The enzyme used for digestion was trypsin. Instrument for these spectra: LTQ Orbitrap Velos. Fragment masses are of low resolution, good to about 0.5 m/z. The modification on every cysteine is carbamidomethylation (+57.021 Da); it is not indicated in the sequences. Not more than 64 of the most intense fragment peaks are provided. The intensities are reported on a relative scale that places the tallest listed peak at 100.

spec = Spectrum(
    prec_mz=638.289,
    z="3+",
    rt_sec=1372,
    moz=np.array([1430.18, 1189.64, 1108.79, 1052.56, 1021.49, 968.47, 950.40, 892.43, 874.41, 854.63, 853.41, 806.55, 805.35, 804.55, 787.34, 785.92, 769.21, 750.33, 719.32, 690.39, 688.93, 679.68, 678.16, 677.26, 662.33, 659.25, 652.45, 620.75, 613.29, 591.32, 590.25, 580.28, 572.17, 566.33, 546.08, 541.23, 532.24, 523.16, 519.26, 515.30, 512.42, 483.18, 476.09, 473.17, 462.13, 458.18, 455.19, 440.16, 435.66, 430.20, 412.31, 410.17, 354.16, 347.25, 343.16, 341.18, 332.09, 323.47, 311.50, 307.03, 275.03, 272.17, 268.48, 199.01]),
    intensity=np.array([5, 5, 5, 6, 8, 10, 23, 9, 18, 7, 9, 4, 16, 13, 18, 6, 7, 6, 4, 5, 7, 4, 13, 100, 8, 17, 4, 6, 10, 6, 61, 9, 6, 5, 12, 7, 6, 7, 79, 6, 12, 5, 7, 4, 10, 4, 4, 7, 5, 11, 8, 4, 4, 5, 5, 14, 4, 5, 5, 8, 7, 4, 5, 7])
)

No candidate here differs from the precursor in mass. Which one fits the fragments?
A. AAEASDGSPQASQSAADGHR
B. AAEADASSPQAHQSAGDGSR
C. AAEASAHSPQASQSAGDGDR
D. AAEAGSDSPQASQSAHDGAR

C

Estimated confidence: confident
Ion assignments: b4+ 343.16, y3+ 347.25, b5+ 430.20, y4+ 462.13, b6-H2O+ 483.18, y5+ 519.26, y11++ or b12-H2O++ 546.08, y6-H2O+ 572.17, y6+ 590.25, y6+ isotope 591.32, y7-H2O+ 659.25, b14++ 662.33, y7+ 677.26, y7+ isotope 678.16, b15-H2O++ 688.93, y16++ 785.92, y8-H2O+ 787.34, y8+ 805.35, y9-H2O+ 874.41, y9+ 892.43, b10+ 950.40, b11+ 1021.49